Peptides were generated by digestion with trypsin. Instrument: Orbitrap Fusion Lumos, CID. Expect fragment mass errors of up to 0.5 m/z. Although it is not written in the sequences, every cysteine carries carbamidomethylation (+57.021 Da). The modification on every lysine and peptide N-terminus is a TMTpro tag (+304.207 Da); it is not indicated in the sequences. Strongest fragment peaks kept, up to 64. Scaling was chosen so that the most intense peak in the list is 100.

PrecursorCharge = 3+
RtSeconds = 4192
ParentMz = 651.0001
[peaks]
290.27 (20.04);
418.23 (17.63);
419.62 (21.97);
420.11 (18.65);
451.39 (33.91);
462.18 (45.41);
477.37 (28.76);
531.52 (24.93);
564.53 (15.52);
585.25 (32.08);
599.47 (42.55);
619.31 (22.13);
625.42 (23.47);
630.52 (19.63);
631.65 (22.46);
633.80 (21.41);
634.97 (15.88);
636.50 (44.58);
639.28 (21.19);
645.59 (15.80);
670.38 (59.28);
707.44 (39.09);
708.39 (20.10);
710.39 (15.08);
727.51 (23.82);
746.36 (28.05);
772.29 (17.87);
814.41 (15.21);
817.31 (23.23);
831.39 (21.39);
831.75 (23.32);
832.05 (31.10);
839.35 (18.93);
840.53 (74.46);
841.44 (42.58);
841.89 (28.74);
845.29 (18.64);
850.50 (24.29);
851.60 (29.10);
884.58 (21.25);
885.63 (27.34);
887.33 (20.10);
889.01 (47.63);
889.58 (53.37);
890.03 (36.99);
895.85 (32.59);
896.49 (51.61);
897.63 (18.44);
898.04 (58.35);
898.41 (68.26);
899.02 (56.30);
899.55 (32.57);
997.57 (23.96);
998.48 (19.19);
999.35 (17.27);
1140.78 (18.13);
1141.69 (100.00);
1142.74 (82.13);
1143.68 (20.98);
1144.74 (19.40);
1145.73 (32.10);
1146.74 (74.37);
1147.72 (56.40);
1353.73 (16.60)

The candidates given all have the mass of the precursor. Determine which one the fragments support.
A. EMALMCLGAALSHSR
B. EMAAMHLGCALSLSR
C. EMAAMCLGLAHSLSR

Option C. Per candidate, the matched b and y ions number 5 for A, 6 for B and 10 for C.

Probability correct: 99%
Peak annotations:
- 462.18: y4
- 599.47: y5
- 670.38: y6
- 840.53: y8
- 477.37: y9++
- 636.50: b3
- 707.44: b4
- 585.25: b8++
- 845.29: b13++
- 889.01: b14++
- 708.39: b4 M+1
- 841.44: y8 M+1